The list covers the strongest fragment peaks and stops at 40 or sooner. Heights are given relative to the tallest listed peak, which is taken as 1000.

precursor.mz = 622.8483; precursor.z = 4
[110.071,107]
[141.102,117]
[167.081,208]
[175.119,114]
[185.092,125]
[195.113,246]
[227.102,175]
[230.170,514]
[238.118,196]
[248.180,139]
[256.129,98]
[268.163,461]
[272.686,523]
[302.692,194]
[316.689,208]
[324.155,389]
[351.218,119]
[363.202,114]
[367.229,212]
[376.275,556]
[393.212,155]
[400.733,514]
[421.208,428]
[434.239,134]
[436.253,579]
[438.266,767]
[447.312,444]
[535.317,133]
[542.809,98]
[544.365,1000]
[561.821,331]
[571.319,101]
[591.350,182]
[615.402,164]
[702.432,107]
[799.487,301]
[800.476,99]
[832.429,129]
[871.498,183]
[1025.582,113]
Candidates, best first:
- [TMT6plex]-HAPPPAAVNGQPPPEPSAPAK[TMT6plex] [99%]
PTMs: a TMT 6/10/11-plex tag on the N-terminus and a TMT 6/10/11-plex tag on K21; Precursor error: +0.0 ppm; Bonds covered: 16 of 20; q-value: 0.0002; From protein: La-related protein 1 (Larp1, Q6ZQ58); Taxon: Mus musculus; Neutral mass: 2487.364 Da; Residues the ladder does not order: P5-A6, V8-N9, Q11-P12, P14-E15
Fragment annotation: 110.071 imm(H), 167.081 int PS-H2O, 185.092 int PS, 195.113 int PP, 227.102 int PE, 230.170 cleaved tag, 238.118 int PSA-H2O, 256.129 int PSA, 268.163 b3++, 272.686 y3++, 316.689 b4++, 324.155 int PPE, 363.202 int APPP, 367.229 b1, 376.275 y1, 400.733 b6++, 421.208 int PPPE, 434.239 int PPPAA, 436.253 b7++, 438.266 b2, 447.312 y2, 535.317 b3, 542.809 b9++, 544.365 y3, 561.821 y9++, 571.319 b10++, 615.402 y4, 702.432 y5, 799.487 y6, 871.498 b7, 1025.582 y8

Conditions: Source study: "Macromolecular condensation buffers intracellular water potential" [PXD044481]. The biological source of the sample is Mus musculus. Recorded for this sample: material: primary lung fibroblasts; tmt channels: control, hypoosmotic, hyperosmotic, low temperature, high temperature (duplicates) mixed in one run. enzyme=trypsin. Mass spectrometer: Q Exactive. Fragmentation method: HCD.